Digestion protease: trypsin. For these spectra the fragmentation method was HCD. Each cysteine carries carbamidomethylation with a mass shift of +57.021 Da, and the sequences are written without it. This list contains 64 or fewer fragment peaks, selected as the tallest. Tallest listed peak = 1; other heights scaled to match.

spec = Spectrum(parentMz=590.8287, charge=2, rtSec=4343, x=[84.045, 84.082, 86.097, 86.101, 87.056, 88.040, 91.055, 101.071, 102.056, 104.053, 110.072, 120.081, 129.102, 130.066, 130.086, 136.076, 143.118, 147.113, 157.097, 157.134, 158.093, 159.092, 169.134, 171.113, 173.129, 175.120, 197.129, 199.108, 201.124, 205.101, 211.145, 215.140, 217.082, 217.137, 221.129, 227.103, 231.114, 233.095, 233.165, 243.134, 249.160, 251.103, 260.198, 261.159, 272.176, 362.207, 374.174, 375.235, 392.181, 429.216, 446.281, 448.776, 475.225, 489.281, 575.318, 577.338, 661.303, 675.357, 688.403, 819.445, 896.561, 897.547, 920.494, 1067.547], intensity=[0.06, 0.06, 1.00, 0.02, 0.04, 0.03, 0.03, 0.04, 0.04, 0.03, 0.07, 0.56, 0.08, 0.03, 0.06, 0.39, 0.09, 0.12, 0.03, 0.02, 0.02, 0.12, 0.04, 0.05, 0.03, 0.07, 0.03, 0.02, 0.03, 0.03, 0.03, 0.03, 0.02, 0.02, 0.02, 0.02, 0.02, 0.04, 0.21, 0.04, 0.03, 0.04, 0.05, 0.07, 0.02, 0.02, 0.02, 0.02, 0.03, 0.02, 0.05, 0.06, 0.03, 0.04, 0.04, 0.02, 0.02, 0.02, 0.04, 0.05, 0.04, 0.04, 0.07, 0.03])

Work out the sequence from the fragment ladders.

The precursor, m/z 590.8287 with charge state 2+, has neutral mass 1179.643 Da.

y-ion series, C-terminus onward, starting at 19.018 (water plus a proton):
y1 147.113: +128.095 = K
y2 260.198: +113.085 = L/I
y3 446.281: +186.083 = W
y4 575.318: +129.037 = E
y5 688.403: +113.085 = L/I
y6 819.445: +131.042 = M
y7 920.494: +101.049 = T
Remaining mass between the last y ion and MH+: 260.16 = a gap that could be F + L/I

Stepping through the b ions from the N-terminus, beginning from a proton (1.007):
b2 261.159: +260.152 = a gap that could be F + L/I
b3 362.207: +101.048 = T

That gives (260.152 Da)TMLEWLK; these steps do not settle the rest. Mass does not tell L from I, so L stands for either.

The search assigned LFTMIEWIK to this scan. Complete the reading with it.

The gap of 260.152 is LF, calculated 260.152.
The peptide's calculated mass is 1179.636 Da.

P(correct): 99%
Marked peaks: {"Imm-E-H2O": 84.045, "Imm-K-NH3": 84.082, "Imm-L/I": 86.097, "Imm-E": 102.056, "Imm-M": 104.053, "Imm-F": 120.081, "y1-H2O": 129.102, "y1-NH3": 130.086, "y1": 147.113, "Imm-W": 159.092, "internal TM-CO": 205.101, "internal IE-CO": 215.140, "internal TM": 233.095, "a2": 233.165, "internal IE": 243.134, "y2": 260.198, "b2": 261.159, "b3": 362.207, "internal MIE": 374.174, "internal IEW": 429.216, "y3": 446.281, "internal TMIE": 475.225, "y4": 575.318, "y5": 688.403, "y6": 819.445, "y7": 920.494}